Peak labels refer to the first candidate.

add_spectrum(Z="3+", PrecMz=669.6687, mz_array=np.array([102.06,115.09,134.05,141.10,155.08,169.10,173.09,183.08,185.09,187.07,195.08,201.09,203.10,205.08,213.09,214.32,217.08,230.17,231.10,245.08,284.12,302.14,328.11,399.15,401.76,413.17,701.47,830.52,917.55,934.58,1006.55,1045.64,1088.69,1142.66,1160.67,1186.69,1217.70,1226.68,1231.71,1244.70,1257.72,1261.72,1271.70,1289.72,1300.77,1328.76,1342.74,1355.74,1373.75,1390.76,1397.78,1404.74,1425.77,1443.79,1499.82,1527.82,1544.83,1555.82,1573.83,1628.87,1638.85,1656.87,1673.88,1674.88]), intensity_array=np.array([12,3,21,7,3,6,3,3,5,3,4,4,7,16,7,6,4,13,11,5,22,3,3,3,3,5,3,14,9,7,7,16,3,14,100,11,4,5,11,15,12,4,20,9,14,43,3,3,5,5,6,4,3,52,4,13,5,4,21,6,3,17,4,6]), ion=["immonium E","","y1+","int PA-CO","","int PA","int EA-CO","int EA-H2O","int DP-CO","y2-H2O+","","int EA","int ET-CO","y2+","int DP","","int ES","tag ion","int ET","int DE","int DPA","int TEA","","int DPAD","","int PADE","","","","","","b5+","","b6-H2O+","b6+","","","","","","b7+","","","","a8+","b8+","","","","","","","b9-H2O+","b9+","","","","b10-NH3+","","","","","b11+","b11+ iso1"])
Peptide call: NK(+229.16)ESK(+229.16)DPADETEAD (0.99)
Mods: a TMT 6/10/11-plex tag on K2 and a TMT 6/10/11-plex tag on K5 | Theoretical neutral mass: 2005.9846 Da | Precursor error: -0.2 ppm | Explained intensity: 64% | Bonds covered: 8 of 13 | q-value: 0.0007 | Taxon: Homo sapiens | Order not fixed by the main ion series: N1-K5, E10-T11

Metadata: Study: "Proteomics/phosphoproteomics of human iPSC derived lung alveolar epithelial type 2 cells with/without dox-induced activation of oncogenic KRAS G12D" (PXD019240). Species: Homo sapiens. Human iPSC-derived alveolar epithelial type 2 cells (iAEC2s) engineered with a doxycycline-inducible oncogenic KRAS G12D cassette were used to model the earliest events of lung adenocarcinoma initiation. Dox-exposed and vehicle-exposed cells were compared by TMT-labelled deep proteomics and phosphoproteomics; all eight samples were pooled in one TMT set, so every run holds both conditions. Experimental condition: strain: iPSC line with NKX2-1 GFP and SFTPC tdTomato reporters; material: iPSC-derived alveolar epithelial type 2 cells; genotype: doxycycline-inducible KRAS G12D in AAVS1; extract: whole proteome; tmt mix: doxycycline vs vehicle. enzyme=trypsin. These spectra were measured on Q Exactive HF-X. The software merged each recognised isotope cluster into one peak at charge 1.